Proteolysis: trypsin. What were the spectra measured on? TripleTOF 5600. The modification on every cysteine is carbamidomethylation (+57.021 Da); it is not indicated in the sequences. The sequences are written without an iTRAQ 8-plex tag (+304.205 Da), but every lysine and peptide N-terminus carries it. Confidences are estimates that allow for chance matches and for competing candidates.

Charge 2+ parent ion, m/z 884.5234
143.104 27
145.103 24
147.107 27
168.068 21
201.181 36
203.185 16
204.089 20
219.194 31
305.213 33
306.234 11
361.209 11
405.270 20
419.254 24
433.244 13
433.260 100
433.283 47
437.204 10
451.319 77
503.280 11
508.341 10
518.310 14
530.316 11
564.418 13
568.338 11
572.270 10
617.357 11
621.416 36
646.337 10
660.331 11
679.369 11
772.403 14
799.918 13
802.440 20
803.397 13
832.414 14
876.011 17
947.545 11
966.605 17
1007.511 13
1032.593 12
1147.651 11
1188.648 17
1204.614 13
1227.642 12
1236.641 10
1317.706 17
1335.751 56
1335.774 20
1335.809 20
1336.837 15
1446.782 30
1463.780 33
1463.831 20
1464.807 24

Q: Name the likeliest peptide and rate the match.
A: {"QPSQGPTFGIK": "very high, 99%"}

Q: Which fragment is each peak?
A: 451.32 -> y1 | 1335.75 -> y10 | 621.42 -> y3 | 305.21 -> intact tag | 405.27 -> a1 | 802.44 -> b5 | 966.61 -> y6 | 876.01 -> precursor-NH3²⁺ | 1317.71 -> b10 | 1204.61 -> b9 | 530.32 -> b2 | 617.36 -> b3

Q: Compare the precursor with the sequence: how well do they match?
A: Since the calculated m/z is 884.5143, the error works out to +10.3 ppm.

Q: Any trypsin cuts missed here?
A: The peptide contains none.

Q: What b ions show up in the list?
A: b2, b3, b5, b9 and b10.

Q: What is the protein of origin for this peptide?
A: Formate--tetrahydrofolate ligase (Ahy_A09g041768, A0A445BDW2), residues 111 to 121; number of other genes with the same peptide: 2.